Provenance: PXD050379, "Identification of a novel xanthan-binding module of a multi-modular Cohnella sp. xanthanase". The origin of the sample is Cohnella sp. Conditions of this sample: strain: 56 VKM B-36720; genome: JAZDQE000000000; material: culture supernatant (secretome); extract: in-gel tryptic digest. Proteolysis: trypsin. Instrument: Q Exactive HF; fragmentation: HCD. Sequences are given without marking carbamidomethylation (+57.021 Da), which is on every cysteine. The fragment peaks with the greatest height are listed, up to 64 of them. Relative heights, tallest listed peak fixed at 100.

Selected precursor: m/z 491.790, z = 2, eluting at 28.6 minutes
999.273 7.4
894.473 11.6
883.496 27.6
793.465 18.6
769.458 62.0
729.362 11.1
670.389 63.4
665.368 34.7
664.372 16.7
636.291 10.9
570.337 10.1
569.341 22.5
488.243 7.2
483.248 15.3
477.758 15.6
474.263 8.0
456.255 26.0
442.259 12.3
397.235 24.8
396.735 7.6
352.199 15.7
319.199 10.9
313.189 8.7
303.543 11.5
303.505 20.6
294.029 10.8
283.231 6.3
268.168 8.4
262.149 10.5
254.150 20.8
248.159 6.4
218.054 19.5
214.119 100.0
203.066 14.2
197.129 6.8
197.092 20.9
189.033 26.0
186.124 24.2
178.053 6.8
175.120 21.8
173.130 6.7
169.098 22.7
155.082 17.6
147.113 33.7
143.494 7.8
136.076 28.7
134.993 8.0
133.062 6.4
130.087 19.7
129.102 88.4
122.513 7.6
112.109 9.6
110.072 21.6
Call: VNVTIHTAK (99%)
Modifications: none; Molecular formula: C43H75N13O13; Matched intensity: 54%; Bond coverage: 7 of 8; Residues whose order the peaks leave open: T7-A8
Fragment matches: y(1) (147.11); y(3) (319.20); y(4) (456.26); y(5) (569.34); y(6) (670.39); y(7) (769.46); y(8) (883.50); y(8)++ (442.26); b(2) (214.12); b(3) (313.19); b(6) (664.37); y(1)-H2O (129.10); y(1)-NH3 (130.09); b(2)-NH3 (197.09); a(2) (186.12); int(TIH) (352.20); immonium H (110.07)